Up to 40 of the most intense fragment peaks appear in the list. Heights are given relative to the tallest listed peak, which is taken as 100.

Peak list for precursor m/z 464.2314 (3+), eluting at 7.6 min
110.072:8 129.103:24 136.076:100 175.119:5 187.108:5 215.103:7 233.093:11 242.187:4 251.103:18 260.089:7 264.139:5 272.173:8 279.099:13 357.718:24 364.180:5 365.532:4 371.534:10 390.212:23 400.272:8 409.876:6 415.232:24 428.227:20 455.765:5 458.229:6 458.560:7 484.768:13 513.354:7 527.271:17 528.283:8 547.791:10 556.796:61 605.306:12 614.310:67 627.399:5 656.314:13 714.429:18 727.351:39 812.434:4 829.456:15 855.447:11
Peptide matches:
* YDGSLKAEHGTGR	high, 99%
PTMs: none
Chemical formula: C58H91N19O21
Theoretical neutral mass: 1389.6637 Da
Precursor error: +6.2 ppm
Share of listed intensity explained: 74%
Bond coverage: 10 of 12
Protein match: D-lactate dehydrogenase (cytochrome) (DVU_0253, Q72FG1)
Protein positions: 469-481
Organism: Nitratidesulfovibrio vulgaris
Observed mass: 1389.672 Da
Marked peaks:
* 136.076 = immonium Y
* 614.310 = y_12++
* 556.796 = y_11++
* 727.351 = y_7
* 390.212 = y_4
* 428.227 = y_8++
* 251.103 = a_2
* 527.271 = y_5
* 484.768 = y_9++
* 656.314 = y_6
* 279.099 = b_2
* 605.306 = y_12-H2O++
* 855.447 = y_8
* 547.791 = y_11-H2O++
* 371.534 = y_11+++
* 528.283 = y_10++
* 110.072 = immonium H
* 458.560 = p-NH3+++
* 260.089 = internal-DGS
* 458.229 = p-H2O+++
* 409.876 = y_12+++
* 264.139 = y_5++
* 175.119 = y_1
* 364.180 = y_7++
* 242.187 = internal-LK
Looks chimeric with: VDSNLKPR (2+, m/z 464.77): b_2 215.103, y_2 272.173, y_3 400.272, y_4 513.354, y_5 627.399, y_6 714.429, y_7 829.456

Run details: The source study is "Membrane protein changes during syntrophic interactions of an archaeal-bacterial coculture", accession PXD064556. Species listed for the study: Nitratidesulfovibrio vulgaris str. Hildenborough and Methanococcus maripaludis S2. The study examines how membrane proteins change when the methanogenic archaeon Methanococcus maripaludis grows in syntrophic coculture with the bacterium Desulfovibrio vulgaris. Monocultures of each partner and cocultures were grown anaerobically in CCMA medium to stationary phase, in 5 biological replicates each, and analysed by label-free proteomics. Recorded for this sample: material: whole cells; medium: CCMA medium, anaerobic, 37 °C; time: stationary phase. Protein cleavage by trypsin. Spectra were recorded on Orbitrap Exploris 480 using HCD fragmentation.